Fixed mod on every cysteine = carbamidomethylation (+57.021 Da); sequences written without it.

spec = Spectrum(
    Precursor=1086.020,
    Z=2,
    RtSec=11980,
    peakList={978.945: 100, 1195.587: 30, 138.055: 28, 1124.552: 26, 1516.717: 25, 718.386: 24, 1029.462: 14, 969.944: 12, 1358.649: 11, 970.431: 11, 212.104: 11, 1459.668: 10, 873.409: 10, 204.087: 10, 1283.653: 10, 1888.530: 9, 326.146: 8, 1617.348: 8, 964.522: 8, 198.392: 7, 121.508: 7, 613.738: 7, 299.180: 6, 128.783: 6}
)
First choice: ITPNNN(+0.98)GTYACFVSNLATGR (prob. 0.70) / ITPN(+0.98)NNGTYACFVSNLATGR (prob. 0.10) / ITPNN(+0.98)NGTYACFVSNLATGR (prob. 0.10)
The doubt is over which residue is modified.
Protein's organism: Homo sapiens
Precursor neutral mass: 2170.025 Da
Ions assigned (top candidate): {"718.39": "y7", "964.52": "y9", "1124.55": "y10", "1195.59": "y11", "1358.65": "y12", "1516.72": "y14", "873.41": "y16++", "978.95": "y18++", "1029.46": "y19++", "969.94": "y18-H2O++", "970.43": "y18-NH3++", "212.10": "PN internal", "326.15": "PNN internal"}

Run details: Organism: Homo sapiens. Sample details: fraction: 07. For digestion, trypsin was used. Fragmentation by HCD.